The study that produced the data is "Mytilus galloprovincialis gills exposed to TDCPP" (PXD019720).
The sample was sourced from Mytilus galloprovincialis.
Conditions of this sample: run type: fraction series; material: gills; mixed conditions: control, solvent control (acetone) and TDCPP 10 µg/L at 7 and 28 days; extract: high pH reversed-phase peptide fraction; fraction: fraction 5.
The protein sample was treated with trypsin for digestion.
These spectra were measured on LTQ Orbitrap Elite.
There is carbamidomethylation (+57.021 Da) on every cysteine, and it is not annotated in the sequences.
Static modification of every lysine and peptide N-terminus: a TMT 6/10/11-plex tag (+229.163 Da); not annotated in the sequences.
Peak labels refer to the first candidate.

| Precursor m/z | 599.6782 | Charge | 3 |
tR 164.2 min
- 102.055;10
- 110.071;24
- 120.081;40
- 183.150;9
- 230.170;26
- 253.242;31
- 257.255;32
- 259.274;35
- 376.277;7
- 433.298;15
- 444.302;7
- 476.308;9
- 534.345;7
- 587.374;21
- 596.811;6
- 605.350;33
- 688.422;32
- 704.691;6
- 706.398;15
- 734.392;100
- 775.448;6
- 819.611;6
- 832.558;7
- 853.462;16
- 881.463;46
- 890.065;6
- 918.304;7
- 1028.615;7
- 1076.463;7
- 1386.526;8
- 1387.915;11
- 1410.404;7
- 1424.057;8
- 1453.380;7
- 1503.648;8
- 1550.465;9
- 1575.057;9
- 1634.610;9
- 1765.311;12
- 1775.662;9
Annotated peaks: 376.277 is y1; 433.298 is y2; 534.345 is y3; 476.308 is b2; 605.350 is b3; 734.392 is b4; 881.463 is b5; 587.374 is y4-H2O; 688.422 is y5-H2O; 706.398 is a4; 853.462 is a5; 102.055 is immonium E; 120.081 is immonium F; 230.170 is whole tag
Candidates: {"FVEEFPLTATGK": "secure"}
Formula: C79[13C]8H135N15[15N]2O23 | Theoretical neutral mass: 1796.0126 Da | Precursor error: +0.1 ppm | Bonds covered: 7 of 11 | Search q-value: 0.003 | Protein: AMP-binding enzyme C-terminal domain-containing protein (MGAL_10B090690, A0A8B6BU03) | Location: 77-88 | Taxon: Mytilus galloprovincialis | Residues the ladder does not order: F1-V2, P6-A9